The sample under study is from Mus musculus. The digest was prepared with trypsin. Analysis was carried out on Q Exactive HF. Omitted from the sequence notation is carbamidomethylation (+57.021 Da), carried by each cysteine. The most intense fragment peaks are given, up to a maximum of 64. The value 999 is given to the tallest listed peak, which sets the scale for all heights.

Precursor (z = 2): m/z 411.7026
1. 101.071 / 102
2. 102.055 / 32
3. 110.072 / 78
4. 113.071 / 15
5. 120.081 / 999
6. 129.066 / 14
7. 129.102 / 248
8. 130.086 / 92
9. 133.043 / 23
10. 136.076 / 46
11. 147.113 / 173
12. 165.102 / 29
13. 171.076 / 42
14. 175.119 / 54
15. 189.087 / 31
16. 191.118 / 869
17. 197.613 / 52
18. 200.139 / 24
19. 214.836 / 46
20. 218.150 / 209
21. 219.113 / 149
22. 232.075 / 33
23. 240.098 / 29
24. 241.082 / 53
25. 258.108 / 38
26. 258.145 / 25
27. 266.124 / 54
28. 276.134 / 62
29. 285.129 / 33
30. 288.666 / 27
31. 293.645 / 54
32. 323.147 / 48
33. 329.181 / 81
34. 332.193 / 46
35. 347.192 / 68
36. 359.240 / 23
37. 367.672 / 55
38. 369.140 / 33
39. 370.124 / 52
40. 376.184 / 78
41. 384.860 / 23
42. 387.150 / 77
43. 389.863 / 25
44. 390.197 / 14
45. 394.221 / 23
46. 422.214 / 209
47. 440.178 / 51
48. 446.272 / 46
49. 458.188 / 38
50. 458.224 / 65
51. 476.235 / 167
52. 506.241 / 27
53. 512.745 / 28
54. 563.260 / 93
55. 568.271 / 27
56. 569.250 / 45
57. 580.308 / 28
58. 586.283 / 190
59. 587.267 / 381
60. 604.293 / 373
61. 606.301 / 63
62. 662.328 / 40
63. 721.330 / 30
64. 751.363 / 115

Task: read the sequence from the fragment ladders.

The 2+ precursor at m/z 411.7026 corresponds to a neutral mass of 821.391 Da.

From a start of water plus a proton (19.018), the y ions read from the C-terminal end:
y1 147.113: +128.095 = K
y2 218.150: +71.037 = A
y3 347.192: +129.042 = E
y4 476.235: +129.043 = E
y5 604.293: +128.058 = Q
y6 751.363: +147.070 = F
Gap between the last y ion and the whole peptide (MH+): 71.03 = A

The matching sequence is AFQEEAK, which has a calculated mass of 821.392 Da.

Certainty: near certain
Assignments: {"147.113": "y(1)", "218.150": "y(2)", "347.192": "y(3)", "476.235": "y(4)", "604.293": "y(5)", "751.363": "y(6)", "376.184": "y(6)(2+)", "219.113": "b(2)", "129.102": "y(1)-H2O", "130.086": "y(1)-NH3", "200.139": "y(2)-H2O", "329.181": "y(3)-H2O", "458.224": "y(4)-H2O", "586.283": "y(5)-H2O", "587.267": "y(5)-NH3", "293.645": "y(5)-H2O(2+)", "367.672": "y(6)-NH3(2+)", "191.118": "a(2)", "240.098": "int QE-H2O", "258.108": "int QE", "276.134": "int FQ", "369.140": "int QEE-H2O", "387.150": "int QEE", "458.188": "int QEEA", "101.071": "Q immonium", "102.055": "E immonium", "120.081": "F immonium"}